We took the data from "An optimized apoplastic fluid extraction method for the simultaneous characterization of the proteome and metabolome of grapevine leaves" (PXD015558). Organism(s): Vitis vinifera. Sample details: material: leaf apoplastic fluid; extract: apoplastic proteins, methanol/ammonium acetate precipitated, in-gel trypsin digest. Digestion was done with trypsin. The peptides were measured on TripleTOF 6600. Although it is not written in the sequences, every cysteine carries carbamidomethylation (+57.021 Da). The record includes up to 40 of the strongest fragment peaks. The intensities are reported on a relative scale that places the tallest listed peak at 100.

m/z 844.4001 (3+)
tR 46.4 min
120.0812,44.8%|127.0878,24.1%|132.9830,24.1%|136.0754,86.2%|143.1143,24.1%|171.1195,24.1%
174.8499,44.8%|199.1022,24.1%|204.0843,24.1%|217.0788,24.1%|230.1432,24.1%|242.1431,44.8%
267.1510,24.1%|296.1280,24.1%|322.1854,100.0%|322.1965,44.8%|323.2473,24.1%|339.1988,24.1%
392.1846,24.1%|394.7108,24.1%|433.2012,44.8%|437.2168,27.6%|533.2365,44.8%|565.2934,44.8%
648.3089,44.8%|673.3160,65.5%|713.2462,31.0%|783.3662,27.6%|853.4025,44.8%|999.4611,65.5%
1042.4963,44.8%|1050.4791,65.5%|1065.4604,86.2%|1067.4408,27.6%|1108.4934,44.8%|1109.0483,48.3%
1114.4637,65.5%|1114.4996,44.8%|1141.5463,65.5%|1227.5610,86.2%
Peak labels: imm F 120.0812; imm Y 136.0754; internal DT 217.0788; y2 322.1854; b4-H2O 339.1988; internal YLD 392.1846; y3 437.2168; y5 565.2934; y6-CH4SO 648.3089; b7 673.3160; b9-H2O 853.4025; y9 999.4611; b12 1042.4963; y10-CH4SO 1050.4791; y10 1114.4996; b13 1141.5463; y11 1227.5610
Possible identities:
* VGSISDNPTGGGVYLDTSVM(ox)GADFR, 90%
Elemental formula: C107H167N29O40S | Intensity explained: 52% | Backbone bonds with an ion: 9 of 24 | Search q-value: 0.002 | Source protein: L-ascorbate oxidase-like (VitviT2T_026951, A0ABY9DNC4) | Protein positions: 393-417 | Species: Vitis vinifera | Neutral mass: 2530.178 Da | Stretches of unproven order: V1-N7, P8-G12, T17-M20, G21-A22, F24-R25